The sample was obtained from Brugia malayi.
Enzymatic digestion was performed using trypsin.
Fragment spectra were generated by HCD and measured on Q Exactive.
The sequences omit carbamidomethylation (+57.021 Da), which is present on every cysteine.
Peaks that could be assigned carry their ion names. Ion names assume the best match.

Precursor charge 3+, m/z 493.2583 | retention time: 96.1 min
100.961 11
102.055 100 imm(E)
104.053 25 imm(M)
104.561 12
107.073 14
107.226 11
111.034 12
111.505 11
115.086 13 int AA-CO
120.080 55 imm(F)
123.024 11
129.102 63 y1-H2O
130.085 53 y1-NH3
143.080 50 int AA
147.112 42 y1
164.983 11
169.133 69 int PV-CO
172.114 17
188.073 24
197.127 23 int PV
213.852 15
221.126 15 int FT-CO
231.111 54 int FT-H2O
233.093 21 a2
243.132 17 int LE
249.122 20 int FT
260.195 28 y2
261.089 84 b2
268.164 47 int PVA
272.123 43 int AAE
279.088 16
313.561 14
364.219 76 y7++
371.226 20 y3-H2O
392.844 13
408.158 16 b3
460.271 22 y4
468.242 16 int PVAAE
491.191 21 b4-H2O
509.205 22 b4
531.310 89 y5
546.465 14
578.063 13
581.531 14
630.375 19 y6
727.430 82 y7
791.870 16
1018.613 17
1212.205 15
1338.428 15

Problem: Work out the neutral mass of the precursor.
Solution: That works out to 1476.753 Da: (m/z − 1.00728) × 3.

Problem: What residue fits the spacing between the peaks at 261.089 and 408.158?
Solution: The gap comes to 147.069. The residue that fits is phenylalanine (F), residue mass 147.068.

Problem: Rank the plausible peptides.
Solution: MEFTLEPVAAELK (prob. 99%)